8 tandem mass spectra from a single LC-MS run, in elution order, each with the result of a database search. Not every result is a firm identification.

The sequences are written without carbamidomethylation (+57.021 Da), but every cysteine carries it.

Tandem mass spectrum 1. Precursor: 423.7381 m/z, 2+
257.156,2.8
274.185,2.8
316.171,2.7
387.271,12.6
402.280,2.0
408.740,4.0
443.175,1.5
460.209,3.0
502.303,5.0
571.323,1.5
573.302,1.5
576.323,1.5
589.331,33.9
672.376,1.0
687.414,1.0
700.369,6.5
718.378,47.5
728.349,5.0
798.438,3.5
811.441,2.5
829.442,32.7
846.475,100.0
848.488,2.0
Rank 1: KESDIVR (prob. 95%)
Monoisotopic mass: 845.4607 Da; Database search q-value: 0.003
Peak labels: 257.156 -> y2-NH3; 274.185 -> y2; 387.271 -> y3; 443.175 -> b4-NH3; 460.209 -> b4; 502.303 -> y4; 571.323 -> y5-H2O; 589.331 -> y5; 700.369 -> y6-H2O; 718.378 -> y6; 846.475 -> precursor

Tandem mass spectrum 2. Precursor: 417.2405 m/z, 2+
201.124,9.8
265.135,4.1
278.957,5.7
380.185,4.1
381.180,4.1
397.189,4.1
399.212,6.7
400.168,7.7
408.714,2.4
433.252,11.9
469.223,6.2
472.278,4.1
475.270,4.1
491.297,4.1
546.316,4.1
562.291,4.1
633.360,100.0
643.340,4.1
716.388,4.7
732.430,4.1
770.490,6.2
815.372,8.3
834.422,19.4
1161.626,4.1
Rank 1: TVSLGASAK (prob. 60%)
Peak labels: 201.124 -> b2; 546.316 -> y6; 633.360 -> y7; 732.430 -> y8

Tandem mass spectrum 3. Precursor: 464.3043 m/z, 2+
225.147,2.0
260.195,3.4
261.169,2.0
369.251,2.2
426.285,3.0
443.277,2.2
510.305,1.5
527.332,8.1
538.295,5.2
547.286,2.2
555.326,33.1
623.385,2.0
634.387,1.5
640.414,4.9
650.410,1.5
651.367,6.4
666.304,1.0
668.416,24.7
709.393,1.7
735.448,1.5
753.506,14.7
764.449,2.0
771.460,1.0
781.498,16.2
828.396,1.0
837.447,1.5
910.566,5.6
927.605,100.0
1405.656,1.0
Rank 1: RLVGEIIK (prob. 75%)
Peak labels: 260.195 -> y2; 426.285 -> b4; 527.332 -> a5; 538.295 -> b5-NH3; 555.326 -> b5; 640.414 -> y6-H2O; 650.410 -> b6-H2O; 668.416 -> b6; 753.506 -> a7; 781.498 -> b7; 927.605 -> precursor

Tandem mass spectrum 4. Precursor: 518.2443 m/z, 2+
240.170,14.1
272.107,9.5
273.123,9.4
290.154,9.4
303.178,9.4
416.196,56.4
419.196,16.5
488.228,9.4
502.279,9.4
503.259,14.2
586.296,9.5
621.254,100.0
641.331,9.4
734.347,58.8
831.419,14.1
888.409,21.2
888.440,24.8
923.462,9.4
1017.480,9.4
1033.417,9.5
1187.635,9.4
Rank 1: unknown

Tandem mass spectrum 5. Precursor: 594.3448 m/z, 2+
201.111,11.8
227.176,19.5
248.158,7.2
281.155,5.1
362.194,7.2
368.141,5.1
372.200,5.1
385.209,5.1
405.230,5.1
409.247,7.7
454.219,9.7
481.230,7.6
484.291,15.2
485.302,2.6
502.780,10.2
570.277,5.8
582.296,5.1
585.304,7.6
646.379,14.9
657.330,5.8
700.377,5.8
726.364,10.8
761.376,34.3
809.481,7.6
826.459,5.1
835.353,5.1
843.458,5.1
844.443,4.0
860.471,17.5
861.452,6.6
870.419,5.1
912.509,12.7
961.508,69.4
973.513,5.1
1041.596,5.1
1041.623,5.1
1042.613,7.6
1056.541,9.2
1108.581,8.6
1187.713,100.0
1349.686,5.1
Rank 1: unidentified

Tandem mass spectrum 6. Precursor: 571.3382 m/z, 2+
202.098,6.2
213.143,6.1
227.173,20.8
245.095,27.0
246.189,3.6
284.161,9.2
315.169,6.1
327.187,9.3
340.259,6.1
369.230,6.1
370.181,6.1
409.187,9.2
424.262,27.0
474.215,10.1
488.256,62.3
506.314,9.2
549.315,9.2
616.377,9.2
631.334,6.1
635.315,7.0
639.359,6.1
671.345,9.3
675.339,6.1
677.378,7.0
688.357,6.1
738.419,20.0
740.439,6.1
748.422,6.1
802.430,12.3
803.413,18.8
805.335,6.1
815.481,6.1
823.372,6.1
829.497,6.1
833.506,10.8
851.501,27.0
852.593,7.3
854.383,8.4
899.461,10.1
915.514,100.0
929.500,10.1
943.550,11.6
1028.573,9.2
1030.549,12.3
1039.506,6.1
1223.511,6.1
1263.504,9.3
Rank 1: IILSNIPM[Oxidation]PK (prob. 35%)
Peak labels: 227.173 -> b2; 340.259 -> b3; 488.256 -> y4; 851.501 -> y8-CH4SO; 915.514 -> y8; 1028.573 -> y9

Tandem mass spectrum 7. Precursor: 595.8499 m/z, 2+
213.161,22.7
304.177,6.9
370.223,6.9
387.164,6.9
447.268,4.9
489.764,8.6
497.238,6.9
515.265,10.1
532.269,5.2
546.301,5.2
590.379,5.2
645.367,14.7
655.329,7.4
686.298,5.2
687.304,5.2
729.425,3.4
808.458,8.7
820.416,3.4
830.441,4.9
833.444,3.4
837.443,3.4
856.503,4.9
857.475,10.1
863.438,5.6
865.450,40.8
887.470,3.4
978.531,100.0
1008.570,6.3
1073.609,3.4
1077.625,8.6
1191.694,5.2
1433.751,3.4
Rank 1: LVLGYLQQEK (prob. 70%)
Peak labels: 213.161 -> b2; 489.764 -> y8++; 532.269 -> y4; 645.367 -> y5; 865.450 -> y7; 978.531 -> y8

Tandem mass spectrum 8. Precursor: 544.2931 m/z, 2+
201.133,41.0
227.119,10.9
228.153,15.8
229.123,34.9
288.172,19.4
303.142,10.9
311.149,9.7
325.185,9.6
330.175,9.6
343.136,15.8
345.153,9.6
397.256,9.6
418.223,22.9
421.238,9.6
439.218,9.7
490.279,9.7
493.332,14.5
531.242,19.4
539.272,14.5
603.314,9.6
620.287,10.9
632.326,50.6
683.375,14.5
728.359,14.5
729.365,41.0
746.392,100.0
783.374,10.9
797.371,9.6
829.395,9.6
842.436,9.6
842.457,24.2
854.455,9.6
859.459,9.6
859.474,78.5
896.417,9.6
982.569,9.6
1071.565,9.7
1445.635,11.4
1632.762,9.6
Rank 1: DLLNTIQDR (prob. 70%)
Peak labels: 229.123 -> b2; 421.238 -> y7-H2O++; 439.218 -> b4-NH3; 539.272 -> b5-H2O; 632.326 -> y5; 728.359 -> y6-H2O; 729.365 -> y6-NH3; 746.392 -> y6; 842.436 -> y7-NH3; 859.459 -> y7

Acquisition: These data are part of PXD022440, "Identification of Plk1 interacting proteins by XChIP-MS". Sample: Xenopus laevis. Experimental condition: material: chromatin immunoprecipitate from sperm nuclei replicated in egg extract; extract: formaldehyde cross-linked chromatin immunoprecipitation, in-gel tryptic digest. The digestion used trypsin. The instrument was TripleTOF 4600.